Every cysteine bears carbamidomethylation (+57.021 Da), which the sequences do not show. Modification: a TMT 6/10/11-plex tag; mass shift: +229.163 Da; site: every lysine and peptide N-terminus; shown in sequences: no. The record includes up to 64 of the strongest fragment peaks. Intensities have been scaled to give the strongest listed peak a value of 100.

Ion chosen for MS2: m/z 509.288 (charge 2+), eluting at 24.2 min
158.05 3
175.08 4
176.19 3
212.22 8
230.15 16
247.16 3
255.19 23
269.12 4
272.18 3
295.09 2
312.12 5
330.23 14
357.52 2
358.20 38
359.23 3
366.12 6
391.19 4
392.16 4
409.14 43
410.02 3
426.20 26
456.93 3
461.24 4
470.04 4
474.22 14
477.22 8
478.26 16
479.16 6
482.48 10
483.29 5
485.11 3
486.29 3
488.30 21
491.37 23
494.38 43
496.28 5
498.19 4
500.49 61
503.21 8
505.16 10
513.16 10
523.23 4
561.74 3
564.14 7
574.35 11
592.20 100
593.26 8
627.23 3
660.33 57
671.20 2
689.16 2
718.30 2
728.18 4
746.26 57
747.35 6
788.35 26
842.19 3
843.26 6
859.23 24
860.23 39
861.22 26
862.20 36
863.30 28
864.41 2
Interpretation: QFSPGPR
Match probability: 0.99
Modifications: only the fixed ones | Theoretical neutral mass: 1016.5606 Da | Bond coverage: 5 of 6 | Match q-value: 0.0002 | Protein match: Neurobeachin (Nbea, Q9EPN1) | Protein positions: 1309-1315 | Protein's organism: Mus musculus | Residues the ladder does not order: P4-G5
Peaks accounted for: y(1)+ (175.08), y(2)+ (272.18), y(4)+ (426.20), y(5)+ (513.16), y(6)+ (660.33), b(1)+ (358.20), b(2)+ (505.16), b(3)+ (592.20), b(5)+ (746.26), b(6)+ (843.26), y(1)-NH3+ (158.05), y(3)-NH3+ (312.12), y(4)-NH3+ (409.14), b(2)-NH3+ (488.30), b(3)-H2O+ (574.35), b(4)-H2O+ (671.20), a(1)+ (330.23), a(2)+ (477.22), a(3)+ (564.14), a(5)+ (718.30), parent-H2O++ (500.49), b(1)+ M+1 (359.23), y(4)-NH3+ M+1 (410.02), b(3)+ M+1 (593.26), b(5)+ M+1 (747.35)

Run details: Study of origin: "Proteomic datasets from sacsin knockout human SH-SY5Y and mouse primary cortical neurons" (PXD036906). The sample derives from Mus musculus. Enzyme: trypsin. The fragments were produced by CID. Fragments were measured at unit resolution, so match them within 0.5 m/z.